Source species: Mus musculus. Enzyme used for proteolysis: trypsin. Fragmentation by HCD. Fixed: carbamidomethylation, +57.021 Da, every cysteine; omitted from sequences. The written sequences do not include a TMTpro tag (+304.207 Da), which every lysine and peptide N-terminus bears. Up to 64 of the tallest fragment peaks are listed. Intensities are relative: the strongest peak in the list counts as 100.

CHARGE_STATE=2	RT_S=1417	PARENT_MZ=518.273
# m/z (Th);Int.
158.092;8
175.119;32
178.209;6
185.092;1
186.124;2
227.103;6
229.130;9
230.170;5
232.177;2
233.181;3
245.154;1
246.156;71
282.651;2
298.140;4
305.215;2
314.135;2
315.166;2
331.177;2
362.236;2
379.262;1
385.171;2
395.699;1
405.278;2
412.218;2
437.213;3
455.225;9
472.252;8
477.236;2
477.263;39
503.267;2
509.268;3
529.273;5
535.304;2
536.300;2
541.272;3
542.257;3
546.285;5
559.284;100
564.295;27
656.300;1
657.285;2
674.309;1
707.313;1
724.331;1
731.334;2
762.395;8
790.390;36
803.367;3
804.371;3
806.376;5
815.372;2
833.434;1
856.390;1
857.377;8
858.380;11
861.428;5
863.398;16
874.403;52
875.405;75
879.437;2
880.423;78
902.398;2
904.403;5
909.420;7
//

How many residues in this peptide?
A total of 7 residues.

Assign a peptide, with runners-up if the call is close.
1. GDSPEAR 0.98

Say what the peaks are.
ion	m/z
y1	175.119
y2	246.156
y4	472.252
y5	559.284
y6	674.309
b1	362.236
b2	477.263
b3	564.295
b5	790.390
b6	861.428
y1-NH3	158.092
y2-NH3	229.130
y4-NH3	455.225
y5-H2O	541.272
y5-NH3	542.257
y6-H2O	656.300
y6-NH3	657.285
b3-H2O	546.285
a3	536.300
a5	762.395
a6	833.434
prec-H2O 2+	509.268
int(SP)	185.092
int(PE)	227.103
int(PEA)	298.140
int(SPE)	314.135
int(SPEA)	385.171
tag ion	305.215

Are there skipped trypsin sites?
It has none.

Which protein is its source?
Vinculin (Vcl, Q64727), residues 454 to 460.